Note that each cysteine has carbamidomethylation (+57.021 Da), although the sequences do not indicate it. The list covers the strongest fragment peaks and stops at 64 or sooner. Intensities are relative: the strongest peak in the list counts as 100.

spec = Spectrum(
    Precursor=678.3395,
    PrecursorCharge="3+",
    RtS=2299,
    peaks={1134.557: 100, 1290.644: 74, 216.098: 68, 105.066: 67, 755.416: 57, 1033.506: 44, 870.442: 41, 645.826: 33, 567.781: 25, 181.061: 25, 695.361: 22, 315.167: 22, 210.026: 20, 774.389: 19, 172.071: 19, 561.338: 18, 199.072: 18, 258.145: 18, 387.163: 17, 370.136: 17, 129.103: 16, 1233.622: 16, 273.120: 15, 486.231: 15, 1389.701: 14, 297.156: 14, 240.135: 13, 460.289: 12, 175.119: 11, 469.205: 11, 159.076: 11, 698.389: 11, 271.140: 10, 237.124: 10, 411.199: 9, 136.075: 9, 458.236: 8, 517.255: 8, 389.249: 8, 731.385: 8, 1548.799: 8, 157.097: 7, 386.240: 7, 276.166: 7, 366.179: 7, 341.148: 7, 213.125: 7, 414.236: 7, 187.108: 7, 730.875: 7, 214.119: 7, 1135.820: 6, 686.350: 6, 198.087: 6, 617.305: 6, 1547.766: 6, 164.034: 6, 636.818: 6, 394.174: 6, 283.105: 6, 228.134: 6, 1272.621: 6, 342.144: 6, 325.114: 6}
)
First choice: SQGNVSAVGVTYDGHTALTR - 0.99
Mods: none
Formula: C85H137N27O31
Share of listed intensity explained: 79%
Bonds covered: 18 of 19
Order taken from the database: S1-Q2
Peak identities: 129.103: internal-VG-CO, 136.075: Imm-Y, 157.097: internal-VG, 159.076: internal-SA, 172.071: internal-GN, 175.119: y1, 187.108: internal-VS, 198.087: b2-H2O, 199.072: b2-NH3, 214.119: internal-NV, 216.098: b2, 228.134: internal-AVG, 240.135: internal-VSA-H2O, 258.145: internal-VSA, 271.140: internal-GNV, 273.120: b3, 276.166: y2, 315.167: internal-SAVG, 370.136: b4-NH3, 387.163: b4, 389.249: y3, 458.236: a5, 460.289: y4, 469.205: b5-NH3, 486.231: b5, 517.255: y9++, 561.338: y5, 567.781: y10++, 636.818: y12-H2O++, 645.826: y12++, 686.350: y13-H2O++, 695.361: y13++, 698.389: y6, 730.875: y14++, 755.416: y7, 774.389: y15++, 870.442: y8, 1033.506: y9, 1134.557: y10, 1233.622: y11, 1272.621: y12-H2O, 1290.644: y12, 1389.701: y13, 1547.766: y15

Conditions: Peptides were produced with trypsin as the protease. Acquisition: HCD on Q Exactive.